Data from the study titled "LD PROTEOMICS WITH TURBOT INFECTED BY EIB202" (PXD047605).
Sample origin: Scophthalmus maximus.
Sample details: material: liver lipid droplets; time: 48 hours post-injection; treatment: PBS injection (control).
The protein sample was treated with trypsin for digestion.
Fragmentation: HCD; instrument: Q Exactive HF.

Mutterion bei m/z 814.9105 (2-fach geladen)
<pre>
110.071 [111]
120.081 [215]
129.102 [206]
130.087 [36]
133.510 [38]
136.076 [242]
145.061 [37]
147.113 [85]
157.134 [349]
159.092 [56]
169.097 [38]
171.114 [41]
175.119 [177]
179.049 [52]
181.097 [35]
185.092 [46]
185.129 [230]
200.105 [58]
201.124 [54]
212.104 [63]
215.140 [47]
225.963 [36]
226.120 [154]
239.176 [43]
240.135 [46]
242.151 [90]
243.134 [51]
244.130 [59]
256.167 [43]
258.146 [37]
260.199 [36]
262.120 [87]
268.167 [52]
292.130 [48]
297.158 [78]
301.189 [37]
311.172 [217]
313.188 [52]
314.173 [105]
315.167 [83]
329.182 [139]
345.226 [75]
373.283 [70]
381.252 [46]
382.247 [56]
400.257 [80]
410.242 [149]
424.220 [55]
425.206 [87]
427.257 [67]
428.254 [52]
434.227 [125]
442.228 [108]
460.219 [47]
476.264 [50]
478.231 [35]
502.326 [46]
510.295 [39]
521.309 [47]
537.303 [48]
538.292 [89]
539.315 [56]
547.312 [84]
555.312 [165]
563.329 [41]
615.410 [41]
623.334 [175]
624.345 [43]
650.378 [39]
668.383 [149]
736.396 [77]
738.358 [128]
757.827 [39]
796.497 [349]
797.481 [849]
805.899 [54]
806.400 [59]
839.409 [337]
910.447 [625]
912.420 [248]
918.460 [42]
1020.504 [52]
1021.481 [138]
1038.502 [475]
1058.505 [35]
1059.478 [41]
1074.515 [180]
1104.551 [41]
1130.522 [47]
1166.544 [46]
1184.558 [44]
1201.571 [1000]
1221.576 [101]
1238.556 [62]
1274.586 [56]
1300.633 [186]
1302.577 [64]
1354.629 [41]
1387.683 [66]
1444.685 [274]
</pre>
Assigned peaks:
| m/z | ion |
|---|---|
| 175.119 | y1 +R |
| 345.226 | y3 +GI |
| 476.264 | y4 +M |
| 623.334 | y5 +F |
| 738.358 | y6 +D |
| 839.409 | y7 +T |
| 910.447 | y8 +A |
| 1038.502 | y9 +Q |
| 1201.571 | y10 +Y |
| 1300.633 | y11 +V |
| 1387.683 | y12 +S |
| 1444.685 | y13 +G |
| 185.129 | b2 +AI |
| 242.151 | b3 +G |
| 329.182 | b4 +S |
| 428.254 | b5 +V |
| 1020.504 | y9-H2O |
| 1021.481 | y9-NH3 |
| 1184.558 | y10-NH3 |
| 311.172 | b4-H2O |
| 410.242 | b5-H2O |
| 157.134 | a2 |
| 301.189 | a4 |
| 400.257 | a5 |
| 805.899 | precursor-H2O++ |
| 806.400 | precursor-NH3++ |
| 145.061 | int GS |
| 171.114 | int IG |
| 200.105 | int QA |
| 226.120 | int GSV-H2O |
| 240.135 | int IGS-H2O |
| 244.130 | int GSV |
| 258.146 | int IGS |
| 292.130 | int YQ |
| 478.231 | int SVYQ |
| 120.081 | immonium F |
| 136.076 | immonium Y |
Best candidate: AIGSVYQATDFMGIR
Conf.: near certain
Elemental formula: C72H113N19O22S | Error: +2.2 ppm | Share of listed intensity explained: 54% | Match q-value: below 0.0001 | Precursor neutral mass: 1627.806 Da